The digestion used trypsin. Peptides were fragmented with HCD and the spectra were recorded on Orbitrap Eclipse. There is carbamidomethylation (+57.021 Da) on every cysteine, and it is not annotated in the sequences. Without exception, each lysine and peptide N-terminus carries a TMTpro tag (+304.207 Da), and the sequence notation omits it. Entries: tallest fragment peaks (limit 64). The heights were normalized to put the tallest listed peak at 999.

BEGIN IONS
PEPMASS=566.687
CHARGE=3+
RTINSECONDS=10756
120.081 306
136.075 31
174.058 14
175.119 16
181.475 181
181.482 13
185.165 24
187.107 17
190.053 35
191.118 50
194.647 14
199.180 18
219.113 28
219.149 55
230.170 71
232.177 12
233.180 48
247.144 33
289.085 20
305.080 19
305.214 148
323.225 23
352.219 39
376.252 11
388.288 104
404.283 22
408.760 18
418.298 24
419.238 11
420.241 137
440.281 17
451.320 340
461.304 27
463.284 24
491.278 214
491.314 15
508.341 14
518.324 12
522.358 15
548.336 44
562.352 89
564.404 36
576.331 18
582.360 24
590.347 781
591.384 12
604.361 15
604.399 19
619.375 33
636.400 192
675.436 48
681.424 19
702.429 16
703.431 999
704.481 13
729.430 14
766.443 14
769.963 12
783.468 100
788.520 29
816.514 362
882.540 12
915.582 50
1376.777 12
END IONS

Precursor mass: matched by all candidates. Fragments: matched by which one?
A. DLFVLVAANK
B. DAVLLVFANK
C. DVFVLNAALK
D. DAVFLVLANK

Which one? B, DAVLLVFANK.

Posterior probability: 0.99
Assignments:
ion	m/z
y1 +K	451.320
y3 +AN	636.400
y4 +F	783.468
y5 +V	882.540
b1 +D	420.241
b2 +A	491.278
b3 +V	590.347
b4 +L	703.431
b5 +L	816.514
b6 +V	915.582
y2-NH3	548.336
y3-NH3	619.375
y4-NH3	766.443
a2	463.284
a3	562.352
a4	675.436
a5	788.520
internal FA-CO	191.118
internal FA	219.113
internal VF-CO	219.149
internal VF	247.144
immonium F	120.081
whole tag	305.214